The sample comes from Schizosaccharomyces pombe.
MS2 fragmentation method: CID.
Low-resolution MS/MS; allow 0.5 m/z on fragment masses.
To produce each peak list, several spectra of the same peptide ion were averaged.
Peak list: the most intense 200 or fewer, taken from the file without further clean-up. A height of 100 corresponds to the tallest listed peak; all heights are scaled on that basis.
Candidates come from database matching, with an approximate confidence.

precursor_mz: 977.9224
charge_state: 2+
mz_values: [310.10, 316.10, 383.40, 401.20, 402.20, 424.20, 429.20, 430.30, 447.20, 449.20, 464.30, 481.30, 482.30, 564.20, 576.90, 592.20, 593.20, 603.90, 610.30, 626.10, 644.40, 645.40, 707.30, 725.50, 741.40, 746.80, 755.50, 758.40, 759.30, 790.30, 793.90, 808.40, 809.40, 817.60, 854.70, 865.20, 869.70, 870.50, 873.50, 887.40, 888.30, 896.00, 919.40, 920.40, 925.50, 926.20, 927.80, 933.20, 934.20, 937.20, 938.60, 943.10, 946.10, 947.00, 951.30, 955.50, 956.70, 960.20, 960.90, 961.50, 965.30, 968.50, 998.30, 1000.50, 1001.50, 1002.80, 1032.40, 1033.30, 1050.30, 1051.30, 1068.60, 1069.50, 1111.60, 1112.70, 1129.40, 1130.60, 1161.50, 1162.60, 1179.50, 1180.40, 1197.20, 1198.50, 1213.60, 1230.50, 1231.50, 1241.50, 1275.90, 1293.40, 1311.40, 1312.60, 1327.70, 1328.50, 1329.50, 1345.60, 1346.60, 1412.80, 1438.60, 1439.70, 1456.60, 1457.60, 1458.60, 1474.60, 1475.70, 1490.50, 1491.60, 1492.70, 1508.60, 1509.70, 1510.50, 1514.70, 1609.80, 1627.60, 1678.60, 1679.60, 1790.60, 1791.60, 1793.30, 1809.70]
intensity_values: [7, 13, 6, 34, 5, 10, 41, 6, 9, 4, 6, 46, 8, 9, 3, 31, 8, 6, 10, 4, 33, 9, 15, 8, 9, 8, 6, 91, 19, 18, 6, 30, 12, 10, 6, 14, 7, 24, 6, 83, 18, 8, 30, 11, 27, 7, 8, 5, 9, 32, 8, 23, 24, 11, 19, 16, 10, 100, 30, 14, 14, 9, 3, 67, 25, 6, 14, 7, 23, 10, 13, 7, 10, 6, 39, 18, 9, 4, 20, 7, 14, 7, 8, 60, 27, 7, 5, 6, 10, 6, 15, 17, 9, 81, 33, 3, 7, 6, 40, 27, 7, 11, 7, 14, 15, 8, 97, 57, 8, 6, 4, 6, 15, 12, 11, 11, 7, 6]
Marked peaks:
m/z 310.10: y2
m/z 424.20: y3
m/z 481.30: y4
m/z 644.40: y5
m/z 758.40: y6
m/z 887.40: y7
m/z 1000.50: y8
m/z 1129.40: y9
m/z 1230.50: y10
m/z 1345.60: y11
m/z 1508.60: y12
m/z 447.20: b4
m/z 610.30: b5
m/z 955.50: b8
m/z 1068.60: b9
m/z 1474.60: b12
m/z 464.30: y4-NH3
m/z 741.40: y6-NH3
m/z 1491.60: y12-NH3
m/z 316.10: b3-H2O
m/z 429.20: b4-H2O
m/z 592.20: b5-H2O
m/z 707.30: b6-H2O
m/z 808.40: b7-H2O
m/z 1179.50: b10-H2O
m/z 1456.60: b12-H2O
m/z 1514.70: b13-NH3
m/z 1627.60: b14-H2O
m/z 430.30: b4-H2O 13C
m/z 482.30: y4 13C
m/z 593.20: b5-H2O 13C
m/z 645.40: y5 13C
m/z 759.30: y6 13C
m/z 809.40: b7-H2O 13C
m/z 888.30: y7 13C
m/z 1001.50: y8 13C
m/z 1069.50: b9 13C
m/z 1130.60: y9 13C
m/z 1180.40: b10-H2O 13C
m/z 1231.50: y10 13C
m/z 1346.60: y11 13C
m/z 1475.70: b12 13C
m/z 1492.70: y12-NH3 13C
m/z 1509.70: y12 13C
Likeliest peptide: EM(ox)GIYDTELENYGNYK - very high, 99%
Share of listed intensity explained: 56% | Bond coverage: 11 of 15 | From protein: C-1-tetrahydrofolate synthase, mitochondrial (ade9, O43007) | Protein positions: 362-377 | Protein's organism: Schizosaccharomyces pombe | Residues whose order the peaks leave open: E1-I4, Y15-K16